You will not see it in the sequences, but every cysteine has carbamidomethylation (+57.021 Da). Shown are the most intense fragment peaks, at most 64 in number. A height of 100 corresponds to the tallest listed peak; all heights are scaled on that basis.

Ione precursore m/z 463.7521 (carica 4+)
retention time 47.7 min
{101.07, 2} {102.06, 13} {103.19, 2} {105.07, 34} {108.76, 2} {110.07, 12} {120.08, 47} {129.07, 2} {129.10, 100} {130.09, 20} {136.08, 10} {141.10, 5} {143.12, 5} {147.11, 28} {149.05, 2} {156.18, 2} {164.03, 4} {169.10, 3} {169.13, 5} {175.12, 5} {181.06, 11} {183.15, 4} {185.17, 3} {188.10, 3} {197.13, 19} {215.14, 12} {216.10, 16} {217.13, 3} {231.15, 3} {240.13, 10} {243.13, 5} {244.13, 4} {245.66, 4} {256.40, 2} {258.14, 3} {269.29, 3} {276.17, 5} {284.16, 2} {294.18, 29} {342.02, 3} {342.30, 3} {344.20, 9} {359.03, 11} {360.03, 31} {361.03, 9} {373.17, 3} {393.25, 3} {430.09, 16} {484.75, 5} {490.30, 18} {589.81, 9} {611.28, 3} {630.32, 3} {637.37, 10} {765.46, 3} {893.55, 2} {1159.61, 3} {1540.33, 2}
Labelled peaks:
- 147.11: y1 +K
- 294.18: y2 +F
- 393.25: y3 +V
- 197.13: y3 2+
- 490.30: y4 +P
- 245.66: y4 2+
- 637.37: y5 +F
- 765.46: y6 +K
- 893.55: y7 +K
- 216.10: b2 +SQ
- 129.10: y1-H2O
- 130.09: y1-NH3
- 276.17: y2-H2O
- 188.10: a2
- 344.20: int. FPV
- 373.17: int. KEN[Deamidated]
- 101.07: Q immonium
- 102.06: E immonium
- 120.08: F immonium
Putative IDs:
#1 SQLEEKEN[Deamidated]KKFPVFK (strong)
Mass error: +0.8 ppm | Share of listed intensity explained: 57% | Cleavages seen: 8 of 14 | Source protein: Cystatin-B (CSTB, P04080) | Species: Homo sapiens | Precursor neutral mass: 1850.979 Da

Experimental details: Biological source: Homo sapiens. The sample: material: peripheral blood mononuclear cells; treatment: inflammatory stimulation; extract: cytoplasmic protein fraction; method: Q Exactive, shotgun LC-MS/MS. The enzyme used for digestion was trypsin. Spectra were acquired by HCD fragmentation.